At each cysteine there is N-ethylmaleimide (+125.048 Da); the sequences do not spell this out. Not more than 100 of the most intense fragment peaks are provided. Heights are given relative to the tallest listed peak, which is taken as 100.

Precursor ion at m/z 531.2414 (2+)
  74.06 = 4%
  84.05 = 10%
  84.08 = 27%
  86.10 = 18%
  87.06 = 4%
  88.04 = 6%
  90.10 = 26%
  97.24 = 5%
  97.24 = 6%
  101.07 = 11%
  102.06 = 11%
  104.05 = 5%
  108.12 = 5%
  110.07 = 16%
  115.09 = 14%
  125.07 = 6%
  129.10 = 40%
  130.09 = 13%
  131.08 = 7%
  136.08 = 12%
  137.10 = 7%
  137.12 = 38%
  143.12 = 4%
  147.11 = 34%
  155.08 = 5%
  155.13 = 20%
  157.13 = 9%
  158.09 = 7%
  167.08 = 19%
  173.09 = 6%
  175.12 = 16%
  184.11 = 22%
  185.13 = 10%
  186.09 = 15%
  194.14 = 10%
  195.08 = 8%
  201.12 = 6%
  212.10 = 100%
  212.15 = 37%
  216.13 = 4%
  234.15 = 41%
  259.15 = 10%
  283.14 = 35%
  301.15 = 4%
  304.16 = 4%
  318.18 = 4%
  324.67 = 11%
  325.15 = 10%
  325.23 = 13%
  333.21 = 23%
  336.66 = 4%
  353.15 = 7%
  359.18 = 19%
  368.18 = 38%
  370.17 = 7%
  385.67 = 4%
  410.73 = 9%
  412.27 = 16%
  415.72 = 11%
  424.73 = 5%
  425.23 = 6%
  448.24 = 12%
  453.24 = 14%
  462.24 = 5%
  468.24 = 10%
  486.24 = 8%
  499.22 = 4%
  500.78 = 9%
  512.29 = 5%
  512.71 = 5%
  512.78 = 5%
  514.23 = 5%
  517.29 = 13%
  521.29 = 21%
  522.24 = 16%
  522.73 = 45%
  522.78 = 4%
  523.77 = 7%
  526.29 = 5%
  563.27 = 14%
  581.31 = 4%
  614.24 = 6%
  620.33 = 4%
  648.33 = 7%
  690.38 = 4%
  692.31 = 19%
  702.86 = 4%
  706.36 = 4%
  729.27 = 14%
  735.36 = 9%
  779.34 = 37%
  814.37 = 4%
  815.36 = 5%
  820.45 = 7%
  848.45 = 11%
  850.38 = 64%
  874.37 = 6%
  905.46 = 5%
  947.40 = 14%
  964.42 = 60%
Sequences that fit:
- PNASEDDVSK 99%
Monoisotopic mass: 1060.4673 Da; Error: +0.9 ppm; Cleavages seen: 9 of 9; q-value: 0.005; Protein: Eukaryotic translation initiation factor 3 subunit L (eIF3l, Q9VTU4); Location: 453-462; Organism: Drosophila melanogaster; Precursor neutral mass: 1060.468 Da; Order taken from the database: none
Ions assigned:
147.11,y1
234.15,y2
333.21,y3
448.24,y4
563.27,y5
692.31,y6
779.34,y7
850.38,y8
964.42,y9
212.10,b2
283.14,b3
370.17,b4
499.22,b5
614.24,b6
729.27,b7
129.10,y1-H2O
130.09,y1-NH3
216.13,y2-H2O
947.40,y9-NH3
195.08,b2-NH3
353.15,b4-NH3
184.11,a2
522.24,p-H2O++
522.73,p-NH3++
158.09,int(NA-CO)
186.09,int(NA)
84.05,Imm-E-H2O
84.08,Imm-K-NH3
87.06,Imm-N
88.04,Imm-D
102.06,Imm-E

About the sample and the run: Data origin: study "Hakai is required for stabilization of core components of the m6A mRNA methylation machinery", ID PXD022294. Organism of origin: Drosophila melanogaster. Conditions of this sample: strain: S2R+; material: cells; silac mix: Hakai knockdown (heavy) vs lacZ control knockdown (light), forward. The proteins underwent trypsin digestion. The fragmentation method was HCD, and the measurements were made on Q Exactive Plus.